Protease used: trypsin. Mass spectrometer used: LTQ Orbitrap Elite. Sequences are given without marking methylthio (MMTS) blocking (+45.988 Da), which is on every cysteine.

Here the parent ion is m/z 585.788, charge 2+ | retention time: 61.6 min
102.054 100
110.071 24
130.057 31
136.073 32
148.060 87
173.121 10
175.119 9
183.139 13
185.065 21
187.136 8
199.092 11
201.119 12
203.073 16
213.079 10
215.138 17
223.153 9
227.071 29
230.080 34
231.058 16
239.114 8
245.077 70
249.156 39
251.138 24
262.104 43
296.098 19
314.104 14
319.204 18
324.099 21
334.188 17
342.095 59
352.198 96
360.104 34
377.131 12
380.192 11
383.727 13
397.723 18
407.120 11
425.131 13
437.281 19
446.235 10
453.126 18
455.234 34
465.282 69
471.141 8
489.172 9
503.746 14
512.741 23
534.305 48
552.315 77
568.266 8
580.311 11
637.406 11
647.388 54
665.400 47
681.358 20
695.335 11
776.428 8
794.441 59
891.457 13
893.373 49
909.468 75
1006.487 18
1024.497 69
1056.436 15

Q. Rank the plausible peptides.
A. {"ITHLSLEDNE": "99%"}

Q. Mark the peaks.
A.
102.054  Imm-E
352.198  b3
148.060  y1
552.315  b5
909.468  b8
245.077  y2-NH3
465.282  b4
794.441  b7
647.388  b6-H2O
534.305  b5-H2O
665.400  b6
262.104  y2
455.234  b8++
360.104  y3-NH3
110.071  Imm-H
1006.487  b9-NH3
397.723  b7++
215.138  b2
334.188  b3-H2O
503.746  b9-NH3++
891.457  b8-H2O
377.131  y3
637.406  a6
446.235  b8-H2O++
239.114  TH internal
776.428  b7-H2O

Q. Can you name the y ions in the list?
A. y1, y2 and y3.